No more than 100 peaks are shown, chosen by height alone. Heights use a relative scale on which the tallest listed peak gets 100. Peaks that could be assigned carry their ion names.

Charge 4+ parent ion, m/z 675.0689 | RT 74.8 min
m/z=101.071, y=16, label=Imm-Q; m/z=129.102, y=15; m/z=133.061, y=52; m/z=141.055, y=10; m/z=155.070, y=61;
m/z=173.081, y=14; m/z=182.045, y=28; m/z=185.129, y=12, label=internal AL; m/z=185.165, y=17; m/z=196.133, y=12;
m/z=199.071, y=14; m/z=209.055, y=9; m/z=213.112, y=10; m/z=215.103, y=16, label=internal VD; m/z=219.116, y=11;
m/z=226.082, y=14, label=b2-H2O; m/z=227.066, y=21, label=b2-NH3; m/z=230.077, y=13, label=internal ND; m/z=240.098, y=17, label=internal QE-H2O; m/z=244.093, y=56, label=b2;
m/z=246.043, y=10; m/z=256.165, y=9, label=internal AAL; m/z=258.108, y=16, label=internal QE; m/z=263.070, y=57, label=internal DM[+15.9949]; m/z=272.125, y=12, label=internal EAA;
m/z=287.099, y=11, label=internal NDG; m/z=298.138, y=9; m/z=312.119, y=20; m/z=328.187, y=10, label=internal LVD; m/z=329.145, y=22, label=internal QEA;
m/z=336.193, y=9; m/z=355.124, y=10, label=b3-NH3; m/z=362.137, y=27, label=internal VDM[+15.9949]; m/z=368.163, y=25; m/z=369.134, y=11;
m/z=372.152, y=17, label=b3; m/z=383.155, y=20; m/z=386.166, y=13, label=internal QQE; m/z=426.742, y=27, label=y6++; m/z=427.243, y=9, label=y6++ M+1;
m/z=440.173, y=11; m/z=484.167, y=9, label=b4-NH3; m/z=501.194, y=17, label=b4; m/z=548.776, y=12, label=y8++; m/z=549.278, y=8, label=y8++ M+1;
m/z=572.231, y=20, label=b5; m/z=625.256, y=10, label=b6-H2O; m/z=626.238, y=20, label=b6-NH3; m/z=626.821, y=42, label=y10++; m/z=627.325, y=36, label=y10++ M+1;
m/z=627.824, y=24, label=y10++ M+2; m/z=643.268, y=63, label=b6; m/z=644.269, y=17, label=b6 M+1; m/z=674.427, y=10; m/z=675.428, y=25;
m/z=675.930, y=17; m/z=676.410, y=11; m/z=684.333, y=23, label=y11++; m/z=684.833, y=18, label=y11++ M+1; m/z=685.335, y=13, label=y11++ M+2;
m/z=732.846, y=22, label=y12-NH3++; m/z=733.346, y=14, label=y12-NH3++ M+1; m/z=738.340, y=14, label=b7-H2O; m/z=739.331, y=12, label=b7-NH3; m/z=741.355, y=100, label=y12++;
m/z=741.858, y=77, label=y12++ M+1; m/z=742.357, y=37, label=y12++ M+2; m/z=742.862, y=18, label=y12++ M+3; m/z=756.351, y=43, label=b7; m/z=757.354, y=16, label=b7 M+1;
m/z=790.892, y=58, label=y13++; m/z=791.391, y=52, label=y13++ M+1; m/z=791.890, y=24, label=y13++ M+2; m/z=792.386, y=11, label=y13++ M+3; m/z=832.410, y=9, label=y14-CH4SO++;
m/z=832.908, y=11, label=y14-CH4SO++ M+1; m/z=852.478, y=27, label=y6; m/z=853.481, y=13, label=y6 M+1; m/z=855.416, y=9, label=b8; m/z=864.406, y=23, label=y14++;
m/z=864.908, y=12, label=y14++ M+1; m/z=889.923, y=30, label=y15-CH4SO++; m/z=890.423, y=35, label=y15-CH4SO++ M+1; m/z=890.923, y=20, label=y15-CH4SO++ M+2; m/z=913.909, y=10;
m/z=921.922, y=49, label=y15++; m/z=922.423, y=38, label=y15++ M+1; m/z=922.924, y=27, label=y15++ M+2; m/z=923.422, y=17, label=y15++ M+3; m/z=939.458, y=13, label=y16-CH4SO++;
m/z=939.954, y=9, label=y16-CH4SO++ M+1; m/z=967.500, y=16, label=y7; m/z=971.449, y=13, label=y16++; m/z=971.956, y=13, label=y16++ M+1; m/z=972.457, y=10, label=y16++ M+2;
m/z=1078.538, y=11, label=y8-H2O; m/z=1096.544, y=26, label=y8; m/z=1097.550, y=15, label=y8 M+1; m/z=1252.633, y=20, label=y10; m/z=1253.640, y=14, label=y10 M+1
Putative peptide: DQQEAALVDM[+15.9949]VNDGVEDLRC[+57.0215]KYI - 99%
Modifications: oxidation on M10 and carbamidomethylation on C20
Elemental formula: C112H181N31O42S2
Calculated monoisotopic mass: 2696.2422 Da
Mass error: +1.6 ppm
Share of listed intensity explained: 80%
From protein: Glutathione S-transferase P (GSTP1, P09211)
Location: 83-105
Organism: Homo sapiens
Measured neutral mass: 2696.246 Da

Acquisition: Derived from Homo sapiens. Conditions of this sample: strain: RKO; material: cells; extract: streptavidin-enriched probe-labelled cysteine peptides. Fragmentation technique: HCD.